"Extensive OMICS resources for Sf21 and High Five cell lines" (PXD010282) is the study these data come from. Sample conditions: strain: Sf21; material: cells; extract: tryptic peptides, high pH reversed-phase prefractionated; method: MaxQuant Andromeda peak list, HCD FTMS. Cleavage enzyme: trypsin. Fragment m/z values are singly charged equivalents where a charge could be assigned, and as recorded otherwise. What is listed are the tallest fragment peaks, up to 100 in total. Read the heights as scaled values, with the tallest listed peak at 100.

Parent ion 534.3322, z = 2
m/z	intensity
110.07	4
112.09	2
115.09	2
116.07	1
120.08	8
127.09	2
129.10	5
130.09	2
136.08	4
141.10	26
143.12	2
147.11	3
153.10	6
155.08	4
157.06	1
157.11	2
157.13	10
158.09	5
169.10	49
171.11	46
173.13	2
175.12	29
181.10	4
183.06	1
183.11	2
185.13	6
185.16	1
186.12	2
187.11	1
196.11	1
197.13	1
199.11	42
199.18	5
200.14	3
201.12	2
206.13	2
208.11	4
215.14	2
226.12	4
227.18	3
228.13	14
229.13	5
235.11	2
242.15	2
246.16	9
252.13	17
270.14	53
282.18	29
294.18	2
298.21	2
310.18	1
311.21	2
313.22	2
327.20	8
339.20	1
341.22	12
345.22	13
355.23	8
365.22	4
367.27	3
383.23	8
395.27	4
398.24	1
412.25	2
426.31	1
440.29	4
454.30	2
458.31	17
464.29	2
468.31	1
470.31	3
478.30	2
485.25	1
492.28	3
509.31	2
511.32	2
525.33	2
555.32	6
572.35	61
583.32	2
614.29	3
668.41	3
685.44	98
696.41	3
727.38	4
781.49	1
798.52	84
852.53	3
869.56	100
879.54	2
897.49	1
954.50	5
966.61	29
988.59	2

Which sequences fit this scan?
{"TPALLNLVAR": 0.99}

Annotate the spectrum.
y1	175.12
y2	246.16
y3	345.22
y4	458.31
y5	572.35
y6	685.44
y7	798.52
y8	869.56
y9	966.61
b2	199.11
b3	270.14
b4	383.23
y1-H2O	157.11
y1-NH3	158.09
y2-NH3	229.13
y5-NH3	555.32
y6-NH3	668.41
y7-NH3	781.49
y8-NH3	852.53
b2-H2O	181.10
b3-H2O	252.13
b4-H2O	365.22
b5-H2O	478.30
a2	171.11
a3	242.15
a4	355.23
internal PA-CO	141.10
internal AL-CO	157.13
internal PA	169.10
internal AL	185.13
internal LL-CO	199.18
internal LN-CO	200.14
internal LL	227.18
internal LN	228.13
internal PAL	282.18
internal LLN	341.22
internal PALL	395.27
internal NLVA	398.24
internal LNLV	440.29
internal LLNL	454.30
internal PALLN	509.31
R-NH3 immonium	112.09

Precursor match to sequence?
0.0 ppm, based on a calculated m/z of 534.3322.

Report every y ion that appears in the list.
y1, y2, y3, y4, y5, y6, y7, y8 and y9.

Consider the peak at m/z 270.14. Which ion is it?
The ion b3 gives the peak at m/z 270.14; it corresponds to the first 3 residues (TPA), charge 1+.